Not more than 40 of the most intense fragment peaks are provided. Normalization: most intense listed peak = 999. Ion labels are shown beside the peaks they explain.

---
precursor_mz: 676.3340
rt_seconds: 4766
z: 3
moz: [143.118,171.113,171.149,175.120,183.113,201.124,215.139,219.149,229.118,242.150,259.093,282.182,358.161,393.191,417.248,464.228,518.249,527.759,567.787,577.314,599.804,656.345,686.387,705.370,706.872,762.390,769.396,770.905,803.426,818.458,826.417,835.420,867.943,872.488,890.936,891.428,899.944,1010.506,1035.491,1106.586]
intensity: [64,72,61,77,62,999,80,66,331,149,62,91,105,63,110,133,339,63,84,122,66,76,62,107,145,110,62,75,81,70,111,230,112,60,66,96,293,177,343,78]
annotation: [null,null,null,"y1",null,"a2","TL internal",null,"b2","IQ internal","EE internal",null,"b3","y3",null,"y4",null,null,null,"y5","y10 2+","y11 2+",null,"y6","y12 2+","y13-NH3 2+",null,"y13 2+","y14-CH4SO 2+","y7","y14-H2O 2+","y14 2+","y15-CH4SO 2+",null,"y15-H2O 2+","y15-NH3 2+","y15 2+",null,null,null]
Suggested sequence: DLEEQTLNHEIQLAAM[Oxidation]R
Chance of being right: 99%
Next best: none
Elemental formula: C84H139N25O31S | Mass error: +0.6 ppm | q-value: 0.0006 | From protein: Myosin-3 (WBGene00094650, A0A2A6C1A8) | Residues: 1215-1231 | Species: Pristionchus pacificus | Measured neutral mass: 2025.980 Da

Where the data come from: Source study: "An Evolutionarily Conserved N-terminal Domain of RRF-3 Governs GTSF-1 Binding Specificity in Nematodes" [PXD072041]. The study covers Caenorhabditis briggsae and Pristionchus pacificus. Experimental condition: material: whole animals (gravid adults); genotype: wild type; treatment: IgG control (rabbit IgG); time: adult; extract: immunoprecipitation. The peptides come from proteins digested with trypsin. Instrument = Q Exactive Plus; fragmentation = HCD.